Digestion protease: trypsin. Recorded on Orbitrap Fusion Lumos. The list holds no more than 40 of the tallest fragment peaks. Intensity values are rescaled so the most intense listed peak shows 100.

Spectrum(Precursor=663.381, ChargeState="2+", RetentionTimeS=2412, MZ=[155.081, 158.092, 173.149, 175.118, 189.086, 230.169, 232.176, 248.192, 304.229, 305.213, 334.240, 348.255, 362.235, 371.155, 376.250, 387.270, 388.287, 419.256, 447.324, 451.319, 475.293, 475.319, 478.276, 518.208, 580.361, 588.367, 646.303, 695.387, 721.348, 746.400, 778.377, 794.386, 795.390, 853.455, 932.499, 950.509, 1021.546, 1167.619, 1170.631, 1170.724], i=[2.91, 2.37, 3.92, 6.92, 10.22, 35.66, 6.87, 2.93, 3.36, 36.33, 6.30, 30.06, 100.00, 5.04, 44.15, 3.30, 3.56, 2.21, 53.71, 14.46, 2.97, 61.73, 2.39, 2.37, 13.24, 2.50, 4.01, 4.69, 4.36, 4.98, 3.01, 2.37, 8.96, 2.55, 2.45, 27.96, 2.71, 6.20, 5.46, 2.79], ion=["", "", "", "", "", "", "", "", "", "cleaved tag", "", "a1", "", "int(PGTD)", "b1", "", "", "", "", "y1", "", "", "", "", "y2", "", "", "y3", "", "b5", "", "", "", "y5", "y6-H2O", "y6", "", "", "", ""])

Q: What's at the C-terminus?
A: Lysine, i.e. K.

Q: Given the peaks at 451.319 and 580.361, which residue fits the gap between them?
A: Spacing 129.042 -> glutamate (E), residue mass 129.043.

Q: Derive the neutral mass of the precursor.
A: The neutral mass is 1324.747 Da, from (m/z − 1.00728) × 2.

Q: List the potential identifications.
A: (+304.21)-APGTDEK(+304.21)
Confidence: fairly confident

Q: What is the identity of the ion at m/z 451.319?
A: m/z: 451.319 | Ion: y1 | Description: the last residue (K), charge 1+

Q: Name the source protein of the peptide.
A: Metal cation symporter ZIP14 (Slc39a14, Q75N73), residues 295 to 301.

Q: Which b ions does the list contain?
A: b1 and b5.

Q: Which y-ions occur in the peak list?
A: y1, y2, y3, y5 and y6.